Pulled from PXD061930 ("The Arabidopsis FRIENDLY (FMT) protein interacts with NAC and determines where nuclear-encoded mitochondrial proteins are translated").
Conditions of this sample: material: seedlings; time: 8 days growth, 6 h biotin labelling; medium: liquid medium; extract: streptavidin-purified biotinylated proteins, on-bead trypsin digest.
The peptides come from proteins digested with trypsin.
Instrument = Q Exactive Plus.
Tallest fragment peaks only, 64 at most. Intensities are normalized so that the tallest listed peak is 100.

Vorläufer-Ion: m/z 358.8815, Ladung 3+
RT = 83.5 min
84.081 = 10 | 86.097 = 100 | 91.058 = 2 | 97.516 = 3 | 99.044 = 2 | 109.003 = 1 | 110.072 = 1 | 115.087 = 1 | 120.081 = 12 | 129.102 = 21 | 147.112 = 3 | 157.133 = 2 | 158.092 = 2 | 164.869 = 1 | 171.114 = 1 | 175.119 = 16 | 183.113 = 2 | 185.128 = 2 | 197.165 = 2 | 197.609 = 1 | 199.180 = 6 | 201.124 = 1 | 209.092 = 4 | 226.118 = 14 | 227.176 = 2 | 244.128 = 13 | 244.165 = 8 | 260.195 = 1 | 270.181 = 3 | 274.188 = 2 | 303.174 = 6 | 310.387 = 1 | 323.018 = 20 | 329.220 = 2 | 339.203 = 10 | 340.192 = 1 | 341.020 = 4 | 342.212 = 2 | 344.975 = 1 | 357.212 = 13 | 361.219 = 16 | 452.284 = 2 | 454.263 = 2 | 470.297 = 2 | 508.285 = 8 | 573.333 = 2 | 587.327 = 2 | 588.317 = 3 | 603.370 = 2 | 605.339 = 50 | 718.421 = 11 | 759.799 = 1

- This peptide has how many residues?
  The peptide has 9 residues.

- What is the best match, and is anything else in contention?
  IDKLPFSVR
Estimated confidence: secure
Close rivals: n/a

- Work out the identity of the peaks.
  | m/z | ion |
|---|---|
| 84.08 | imm. K-17 |
| 86.10 | imm. L/I |
| 120.08 | imm. F |
| 158.09 | y1-17 |
| 175.12 | y1 |
| 201.12 | a2 |
| 244.13 | internal DK |
| 274.19 | y2 |
| 303.17 | y5(2+) |
| 329.22 | a3 |
| 339.20 | b3-18 |
| 357.21 | b3 |
| 361.22 | y3 |
| 452.28 | b4-18 |
| 454.26 | internal DKLP |
| 470.30 | b4 |
| 508.29 | y4 |
| 587.33 | y5-18 |
| 588.32 | y5-17 |
| 605.34 | y5 |
| 718.42 | y6 |

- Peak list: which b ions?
  b3 and b4.

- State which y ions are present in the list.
  y1, y2, y3, y4, y5 and y6.

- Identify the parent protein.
  Aconitate hydratase 2, mitochondrial (ACO2, Q94A28), residues 133 to 141; it is shared, with other genes numbering 2.

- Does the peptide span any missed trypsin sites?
  n = 1; after K3.